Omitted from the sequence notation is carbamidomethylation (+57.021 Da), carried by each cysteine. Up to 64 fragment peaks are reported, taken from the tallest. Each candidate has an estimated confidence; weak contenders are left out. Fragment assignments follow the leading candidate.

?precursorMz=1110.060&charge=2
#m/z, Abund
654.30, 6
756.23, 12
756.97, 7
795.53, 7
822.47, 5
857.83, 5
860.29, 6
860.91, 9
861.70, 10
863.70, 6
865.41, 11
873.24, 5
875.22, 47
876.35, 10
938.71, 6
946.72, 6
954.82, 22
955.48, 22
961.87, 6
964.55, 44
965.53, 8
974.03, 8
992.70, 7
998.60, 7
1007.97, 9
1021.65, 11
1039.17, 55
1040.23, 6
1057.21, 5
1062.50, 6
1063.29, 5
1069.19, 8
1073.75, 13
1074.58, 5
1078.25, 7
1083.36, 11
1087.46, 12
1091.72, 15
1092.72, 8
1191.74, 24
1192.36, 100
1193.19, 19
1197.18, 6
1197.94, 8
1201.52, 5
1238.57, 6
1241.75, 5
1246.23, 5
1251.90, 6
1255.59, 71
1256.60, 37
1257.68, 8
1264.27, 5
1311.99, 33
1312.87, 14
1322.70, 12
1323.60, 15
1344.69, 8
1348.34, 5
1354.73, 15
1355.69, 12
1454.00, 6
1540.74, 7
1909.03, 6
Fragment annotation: 875.22 is y8; 1087.46 is y10 +PD; 1255.59 is y12 +PA; 1354.73 is y13 +V; 1540.74 is y15 +SV; 1909.03 is y19; 954.82 is y19++; 1039.17 is y21++ +PA; 865.41 is b10; 964.55 is b11 +V; 1344.69 is b15; 1238.57 is y12-NH3; 876.35 is y8 isotope; 965.53 is b11 isotope; 1256.60 is y12 isotope; 1355.69 is y13 isotope
Proposed sequence: AAPAPGDVSVVPAPDGPGVTAW(diox)R, 35%
Measured neutral mass: 2218.105 Da

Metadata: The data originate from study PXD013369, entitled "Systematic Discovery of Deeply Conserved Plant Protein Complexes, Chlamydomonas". Taxonomy: Chlamydomonas reinhardtii. The sample: run type: fraction series; strain: UTEX 2337 (cell wall-less); material: whole cells; extract: nuclear extract (CelLytic PN kit); method: size exclusion fractionation (BioSep-SEC-s4000), Orbitrap Fusion; fraction: 14. Enzymatic digestion was performed using trypsin. Expect fragment mass errors of up to 0.5 m/z.